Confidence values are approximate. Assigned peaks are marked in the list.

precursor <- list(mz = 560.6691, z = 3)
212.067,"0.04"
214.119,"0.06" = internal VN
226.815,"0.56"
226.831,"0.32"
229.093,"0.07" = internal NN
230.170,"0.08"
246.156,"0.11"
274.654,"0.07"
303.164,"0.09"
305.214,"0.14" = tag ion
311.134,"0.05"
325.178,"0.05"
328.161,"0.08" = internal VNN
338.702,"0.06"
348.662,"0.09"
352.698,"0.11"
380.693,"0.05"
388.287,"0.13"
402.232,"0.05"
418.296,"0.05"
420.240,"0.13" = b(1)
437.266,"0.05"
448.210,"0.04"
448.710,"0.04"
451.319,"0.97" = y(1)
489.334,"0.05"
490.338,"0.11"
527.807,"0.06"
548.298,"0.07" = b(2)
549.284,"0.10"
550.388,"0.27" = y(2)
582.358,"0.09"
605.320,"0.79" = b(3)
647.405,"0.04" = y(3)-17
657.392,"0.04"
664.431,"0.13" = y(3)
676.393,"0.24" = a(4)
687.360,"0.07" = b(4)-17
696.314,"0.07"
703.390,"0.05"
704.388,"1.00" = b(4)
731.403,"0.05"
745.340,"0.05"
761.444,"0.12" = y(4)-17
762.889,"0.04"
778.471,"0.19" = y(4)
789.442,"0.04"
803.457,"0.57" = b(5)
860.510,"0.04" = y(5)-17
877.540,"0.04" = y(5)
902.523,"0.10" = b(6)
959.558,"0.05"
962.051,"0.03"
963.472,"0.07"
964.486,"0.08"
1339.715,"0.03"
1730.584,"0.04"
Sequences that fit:
- [TMTpro]-DQGVVVNNVK[TMTpro] (confidence 99%)
PTMs: a TMTpro tag on the N-terminus and a TMTpro tag on K10; Molecular formula: C61[13C]14H128N16[15N]4O22; Calculated mass: 1678.9863 Da; Precursor error: -0.5 ppm; Matched intensity: 62%; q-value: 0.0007; Order not fixed by the main ion series: none

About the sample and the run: The peptides come from proteins digested with trypsin. Which instrument? Orbitrap Fusion Lumos.